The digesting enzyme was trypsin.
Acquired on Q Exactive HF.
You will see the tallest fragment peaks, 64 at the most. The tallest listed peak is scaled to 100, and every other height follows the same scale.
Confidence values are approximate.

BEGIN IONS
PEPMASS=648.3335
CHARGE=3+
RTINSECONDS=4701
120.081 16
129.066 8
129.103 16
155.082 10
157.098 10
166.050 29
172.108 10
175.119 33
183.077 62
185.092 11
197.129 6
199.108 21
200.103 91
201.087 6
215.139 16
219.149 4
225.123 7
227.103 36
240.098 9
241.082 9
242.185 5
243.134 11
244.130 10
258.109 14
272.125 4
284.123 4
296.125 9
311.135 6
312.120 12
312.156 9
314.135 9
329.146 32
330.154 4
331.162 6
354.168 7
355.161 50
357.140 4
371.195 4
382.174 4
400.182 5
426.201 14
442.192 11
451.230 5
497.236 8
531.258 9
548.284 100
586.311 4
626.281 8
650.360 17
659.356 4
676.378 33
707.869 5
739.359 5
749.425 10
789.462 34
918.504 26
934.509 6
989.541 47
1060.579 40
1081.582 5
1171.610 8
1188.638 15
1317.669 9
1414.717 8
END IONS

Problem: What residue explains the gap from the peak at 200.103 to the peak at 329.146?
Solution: Subtraction gives 129.043, which matches the residue mass of glutamate (E) (129.043).

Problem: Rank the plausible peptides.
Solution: AQELSPEQAAELKPFER, probability 99%

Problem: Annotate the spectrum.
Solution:
120.081 imm. F
157.098 int. SP-CO
172.108 a2
175.119 y1
183.077 b2-NH3
185.092 int. SP
199.108 int. PE-CO
200.103 b2
201.087 int. AE
215.139 int. EL-CO
225.123 int. EL-H2O
227.103 int. PE
240.098 int. QE-H2O
242.185 int. LK
243.134 int. EL
258.109 int. QE
272.125 int. AAE
296.125 int. SPE-H2O
311.135 b3-H2O
312.120 b3-NH3
314.135 int. SPE
329.146 b3
355.161 int. PEQ
371.195 int. QEL
400.182 int. EQAA
426.201 int. PEQA
442.192 int. SPEQ
451.230 y3
497.236 int. PEQAA
531.258 y4-NH3
548.284 y4
586.311 y10-NH3 2+
626.281 int. PEQAAE
676.378 y5
707.869 y12 2+
789.462 y6
918.504 y7
989.541 y8
1060.579 y9
1171.610 y10-NH3
1188.638 y10
1317.669 y11

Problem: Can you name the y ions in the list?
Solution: y1, y3, y4, y5, y6, y7, y8, y9, y10, y11 and y12.

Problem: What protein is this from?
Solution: Exported protein (PMI1199, B4ETS9, Proteus mirabilis), residues 24 to 40.

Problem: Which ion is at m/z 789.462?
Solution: Peak at m/z 789.462, assigned y6: the last 6 residues (LKPFER), charge 1+.

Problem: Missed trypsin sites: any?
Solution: No, none.